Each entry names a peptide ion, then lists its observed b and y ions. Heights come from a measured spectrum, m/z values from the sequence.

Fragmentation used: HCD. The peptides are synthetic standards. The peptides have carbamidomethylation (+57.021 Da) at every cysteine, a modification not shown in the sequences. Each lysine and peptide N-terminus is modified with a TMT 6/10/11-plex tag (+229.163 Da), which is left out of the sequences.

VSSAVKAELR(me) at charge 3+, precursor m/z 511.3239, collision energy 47
1) 189.135;100 [y1]
2) 302.219;73 [y2]
3) 329.239;23 [b1]
4) 416.271;14 [b2]
5) 431.261;3 [y3]
6) 502.298;9 [y4]
7) 503.303;28 [b3]
8) 515.335;7 [y7^2]
9) 515.837;30 [b6^2]
10) 551.355;11 [b7^2]
11) 574.340;47 [b4]
12) 602.367;17 [y9^2]
13) 615.877;14 [b8^2]
14) 672.419;6 [b9^2]
15) 673.408;24 [b5]
16) 1203.726;6 [y9]

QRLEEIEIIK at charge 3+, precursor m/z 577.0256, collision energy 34
1) 245.184;2 [y2^2]
2) 257.669;8 [b2^2]
3) 301.726;2 [y3^2]
4) 314.211;1 [b3^2]
5) 358.229;1 [b1]
6) 376.276;53 [y1]
7) 378.732;22 [b4^2]
8) 443.253;39 [b5^2]
9) 489.360;58 [y2]
10) 499.795;17 [b6^2]
11) 564.317;100 [b7^2]
12) 602.444;37 [y3]
13) 620.859;35 [b8^2]
14) 677.401;13 [b9^2]
15) 686.424;8 [y9^2]
16) 731.486;23 [y4]
17) 756.457;4 [b4]
18) 844.570;9 [y5]
19) 885.499;6 [b5]
20) 973.613;4 [y6]
21) 998.583;3 [b6]
22) 1127.626;8 [b7]
23) 1240.710;4 [b8]

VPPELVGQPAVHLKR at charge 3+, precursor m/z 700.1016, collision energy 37
1) 175.119;35 [y1]
2) 329.239;100 [b1]
3) 391.764;3 [y4^2]
4) 426.291;4 [b2]
5) 441.298;2 [y5^2]
6) 525.343;32 [y7^2]
7) 532.377;2 [y2]
8) 589.372;3 [y8^2]
9) 617.883;26 [y9^2]
10) 645.461;2 [y3]
11) 652.387;18 [b4]
12) 667.417;14 [y10^2]
13) 723.959;19 [y11^2]
14) 765.471;18 [b5]
15) 782.520;7 [y4]
16) 788.480;12 [y12^2]
17) 837.007;32 [y13^2]
18) 864.539;7 [b6]
19) 881.588;4 [y5]
20) 885.533;90 [y14^2]
21) 921.561;4 [b7]
22) 1049.678;29 [y7]
23) 1234.758;10 [y9]
24) 1333.827;3 [y10]

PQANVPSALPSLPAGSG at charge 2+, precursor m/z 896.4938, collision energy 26
1) 388.183;100 [y5]
2) 501.267;4 [y6]
3) 685.352;39 [y8]
4) 739.430;38 [b5]
5) 798.436;6 [y9]
6) 994.552;18 [b8]
7) 1053.557;4 [y12]
8) 1107.636;72 [b9]
9) 1291.721;3 [b11]
10) 1404.805;33 [b12]

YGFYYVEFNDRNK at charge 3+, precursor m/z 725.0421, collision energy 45
1) 323.714;22 [y3^2]
2) 376.276;41 [y1]
3) 381.227;2 [y4^2]
4) 393.234;34 [b1]
5) 438.248;1 [y5^2]
6) 450.255;54 [b2]
7) 490.319;35 [y2]
8) 511.783;10 [y6^2]
9) 597.323;100 [b3]
10) 625.838;1 [y8^2]
11) 646.420;17 [y3]
12) 760.387;92 [b4]
13) 788.901;3 [y10^2]
14) 875.490;4 [y5]
15) 923.450;47 [b5]
16) 1022.558;19 [y6]
17) 1151.601;16 [y7]
18) 1250.669;8 [y8]
19) 1413.732;7 [y9]
20) 1576.796;4 [y10]

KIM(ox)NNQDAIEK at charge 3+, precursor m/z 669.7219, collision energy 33
1) 294.218;11 [b1^2]
2) 376.276;56 [y1]
3) 481.299;11 [b4^2]
4) 505.318;67 [y2]
5) 538.320;33 [b5^2]
6) 602.350;44 [b6^2]
7) 618.402;44 [y3]
8) 659.863;100 [b7^2]
9) 689.440;89 [y4]
10) 695.382;56 [b8^2]
11) 751.924;22 [b9^2]
12) 804.466;44 [y5]
13) 816.445;22 [b10^2]
14) 932.525;11 [y6]